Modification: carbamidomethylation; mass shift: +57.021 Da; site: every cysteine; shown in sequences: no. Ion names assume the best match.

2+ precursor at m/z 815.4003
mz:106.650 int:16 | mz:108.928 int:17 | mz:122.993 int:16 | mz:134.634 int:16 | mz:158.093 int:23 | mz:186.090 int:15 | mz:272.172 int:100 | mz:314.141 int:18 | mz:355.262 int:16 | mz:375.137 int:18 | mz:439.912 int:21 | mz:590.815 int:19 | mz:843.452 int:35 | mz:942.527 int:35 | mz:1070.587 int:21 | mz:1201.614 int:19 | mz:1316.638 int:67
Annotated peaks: a2 158.09 | b2 186.09 | y2 272.17 | b3 314.14 | y7 843.45 | y8 942.53 | y9 1070.59 | y10 1201.61 | y11 1316.64
Top hit: NAQDMQVDETLIPR
Certainty: 0.99
PTMs: none
Chemical formula: C67H112N20O25S
Precursor error: +2.0 ppm
Matched intensity: 70%
Cleavages seen: 7 of 13
Source protein: Sodium-dependent phosphate transport protein 4 (SLC17A3, O00476)
Protein positions: 16-29
Taxon: Homo sapiens
Order not fixed by the main ion series: N1-A2, D8-I12, P13-R14

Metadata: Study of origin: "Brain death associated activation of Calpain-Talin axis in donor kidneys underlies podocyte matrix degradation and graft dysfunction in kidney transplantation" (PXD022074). The biological source of the sample is Homo sapiens. The sample: run type: fraction series; material: kidney cortex biopsy, pooled; fraction: gel slice 01. The enzyme used for digestion was trypsin. Instrument of acquisition: Q Exactive HF.